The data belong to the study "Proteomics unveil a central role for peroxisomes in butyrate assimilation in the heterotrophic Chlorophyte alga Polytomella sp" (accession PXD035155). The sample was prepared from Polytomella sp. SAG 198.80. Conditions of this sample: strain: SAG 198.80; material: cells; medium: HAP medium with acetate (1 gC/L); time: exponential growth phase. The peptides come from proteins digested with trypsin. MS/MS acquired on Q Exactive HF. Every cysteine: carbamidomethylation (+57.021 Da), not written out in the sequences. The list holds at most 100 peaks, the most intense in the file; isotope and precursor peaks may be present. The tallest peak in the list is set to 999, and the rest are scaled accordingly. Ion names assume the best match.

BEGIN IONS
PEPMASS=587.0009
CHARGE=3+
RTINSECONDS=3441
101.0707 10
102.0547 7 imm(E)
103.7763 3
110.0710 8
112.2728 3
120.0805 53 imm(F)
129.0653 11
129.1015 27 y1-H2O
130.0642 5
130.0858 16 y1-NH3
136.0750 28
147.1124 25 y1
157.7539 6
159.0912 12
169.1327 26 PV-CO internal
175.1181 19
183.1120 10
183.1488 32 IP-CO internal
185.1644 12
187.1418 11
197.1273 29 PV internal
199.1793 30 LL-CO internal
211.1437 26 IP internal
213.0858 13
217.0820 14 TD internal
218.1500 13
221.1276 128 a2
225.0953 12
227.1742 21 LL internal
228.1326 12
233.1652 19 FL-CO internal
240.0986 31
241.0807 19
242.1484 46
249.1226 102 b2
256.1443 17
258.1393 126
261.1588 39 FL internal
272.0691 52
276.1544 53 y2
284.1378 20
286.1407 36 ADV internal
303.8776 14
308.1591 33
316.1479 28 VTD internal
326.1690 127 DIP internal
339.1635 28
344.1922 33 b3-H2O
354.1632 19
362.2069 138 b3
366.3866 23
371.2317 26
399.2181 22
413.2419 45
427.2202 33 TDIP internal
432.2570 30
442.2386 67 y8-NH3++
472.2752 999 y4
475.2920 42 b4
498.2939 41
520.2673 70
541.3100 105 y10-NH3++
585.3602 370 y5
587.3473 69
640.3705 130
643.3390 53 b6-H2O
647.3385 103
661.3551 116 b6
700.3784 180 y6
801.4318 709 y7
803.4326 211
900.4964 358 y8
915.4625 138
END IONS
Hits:
  TFLLADVVVTDIPVEK (0.99)
Molecular formula: C82H135N17O25; Monoisotopic mass: 1757.9815 Da; Precursor mass error: -0.4 ppm; Explained intensity: 73%; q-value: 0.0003; Measured neutral mass: 1757.981 Da